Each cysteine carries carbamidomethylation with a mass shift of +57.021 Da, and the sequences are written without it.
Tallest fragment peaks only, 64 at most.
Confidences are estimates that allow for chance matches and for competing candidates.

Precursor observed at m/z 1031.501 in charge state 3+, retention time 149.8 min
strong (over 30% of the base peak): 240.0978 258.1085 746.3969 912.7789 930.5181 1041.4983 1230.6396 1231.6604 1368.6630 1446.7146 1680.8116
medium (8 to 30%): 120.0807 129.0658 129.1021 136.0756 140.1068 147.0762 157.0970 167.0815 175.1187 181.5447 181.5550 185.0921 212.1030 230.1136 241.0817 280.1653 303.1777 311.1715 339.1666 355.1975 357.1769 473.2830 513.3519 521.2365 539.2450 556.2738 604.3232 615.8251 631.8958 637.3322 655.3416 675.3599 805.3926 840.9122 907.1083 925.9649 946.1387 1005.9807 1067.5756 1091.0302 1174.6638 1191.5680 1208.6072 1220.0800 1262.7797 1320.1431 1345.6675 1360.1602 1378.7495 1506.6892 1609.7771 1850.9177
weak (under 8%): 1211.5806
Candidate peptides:
1) EQVPSLGSNVACGLAYTDYHK[+56.0262]AAMGLGAR - 90%
PTMs: propionylation on K21; Elemental formula: C133H210N38O43S2; Calculated monoisotopic mass: 3091.4855 Da; Matched intensity: 75%; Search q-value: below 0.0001; Source protein: 2-hydroxyacyl-CoA lyase 2 (ILVBL, A1L0T0); Protein's organism: Homo sapiens
Peak labels:
y1+	175.1187
y3+	303.1777
y5+	473.2830
y6+	604.3232
y7+	675.3599
y8+	746.3969
y9+	930.5181
y10+	1067.5756
y11+	1230.6396
y11++	615.8251
y12+	1345.6675
y13+	1446.7146
y14+	1609.7771
y14++	805.3926
y15+	1680.8116
y15++	840.9122
y17+	1850.9177
y17++	925.9649
y18++	1005.9807
y19++	1041.4983
y20++	1091.0302
y22++	1191.5680
y23++	1220.0800
y25++	1320.1431
y26++	1368.6630
y26+++	912.7789
b2+	258.1085
b3+	357.1769
y26-NH3++	1360.1602
b2-H2O+	240.0978
b2-NH3+	241.0817
b3-H2O+	339.1666
a2+	230.1136
int GA	129.0658
int PS-CO	157.0970
int PS-H2O	167.0815
int PS	185.0921
int PSLG	355.1975
int PSLGSN	556.2738
immonium Y	136.0756

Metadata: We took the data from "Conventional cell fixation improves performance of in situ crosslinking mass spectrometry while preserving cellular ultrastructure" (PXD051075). Organisms in this study: Escherichia coli and Homo sapiens. Conditions of this sample: strain: A549; material: cells; treatment: no fixation; dose: 1 mM labeling reagent; time: 30 min labeling; medium: Ham's F-12K with 10% FBS. Enzyme used for proteolysis: trypsin. The instrument was Orbitrap Eclipse, and the fragmentation method was HCD.